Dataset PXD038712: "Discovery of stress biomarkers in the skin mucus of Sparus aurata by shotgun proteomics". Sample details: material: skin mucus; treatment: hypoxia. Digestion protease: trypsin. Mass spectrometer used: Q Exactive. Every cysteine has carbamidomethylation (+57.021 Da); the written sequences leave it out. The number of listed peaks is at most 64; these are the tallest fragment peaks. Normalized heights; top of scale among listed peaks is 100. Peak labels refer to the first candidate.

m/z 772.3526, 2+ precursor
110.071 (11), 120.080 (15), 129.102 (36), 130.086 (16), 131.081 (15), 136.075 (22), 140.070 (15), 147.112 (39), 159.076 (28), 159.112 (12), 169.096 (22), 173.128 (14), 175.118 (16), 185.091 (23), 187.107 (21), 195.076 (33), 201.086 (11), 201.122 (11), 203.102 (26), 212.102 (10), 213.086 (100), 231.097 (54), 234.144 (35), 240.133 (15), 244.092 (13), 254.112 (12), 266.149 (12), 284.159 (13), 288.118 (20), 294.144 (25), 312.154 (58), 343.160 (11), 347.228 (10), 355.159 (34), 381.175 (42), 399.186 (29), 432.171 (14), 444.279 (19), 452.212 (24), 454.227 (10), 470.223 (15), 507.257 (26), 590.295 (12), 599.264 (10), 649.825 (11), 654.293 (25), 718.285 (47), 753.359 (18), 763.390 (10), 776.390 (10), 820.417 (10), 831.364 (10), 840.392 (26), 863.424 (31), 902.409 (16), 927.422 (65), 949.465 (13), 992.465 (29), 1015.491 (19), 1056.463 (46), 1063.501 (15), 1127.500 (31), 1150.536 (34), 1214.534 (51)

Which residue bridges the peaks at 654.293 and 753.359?
The separation is 99.066, consistent with valine (V) at residue mass 99.068.

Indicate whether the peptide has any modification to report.
Yes. The peptide carries the following: oxidation on M10.

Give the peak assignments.
  147.11 y1
  234.14 y2
  347.23 y3
  507.26 y4
  654.29 y5
  753.36 y6
  840.39 y7
  927.42 y8
  1056.46 y9
  1127.50 y10
  1214.53 y11
  231.10 b2
  129.10 y1-H2O
  130.09 y1-NH3
  590.30 y5-CH4SO
  776.39 y7-CH4SO
  863.42 y8-CH4SO
  992.47 y9-CH4SO
  1063.50 y10-CH4SO
  1150.54 y11-CH4SO
  213.09 b2-H2O
  312.15 b3-H2O
  399.19 b4-H2O
  470.22 b5-H2O
  599.26 b6-H2O
  203.10 a2
  131.08 int. SA-CO
  159.08 int. SA
  159.11 int. VS-CO
  169.10 int. VS-H2O
  173.13 int. TV-CO
  187.11 int. VS
  201.09 int. AE
  201.12 int. TV
  288.12 int. SAE

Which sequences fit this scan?
ETVSAESSVM(ox)CLSK [0.99]

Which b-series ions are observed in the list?
b2.

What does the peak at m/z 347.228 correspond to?
The peak at m/z 347.228 belongs to y3, i.e. the last 3 residues (LSK), charge 1+.

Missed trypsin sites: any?
It has none.

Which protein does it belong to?
Elongation factor 2 (A0A1S6JYU2), residues 539 to 552 (not unique: other genes encoding it, 1).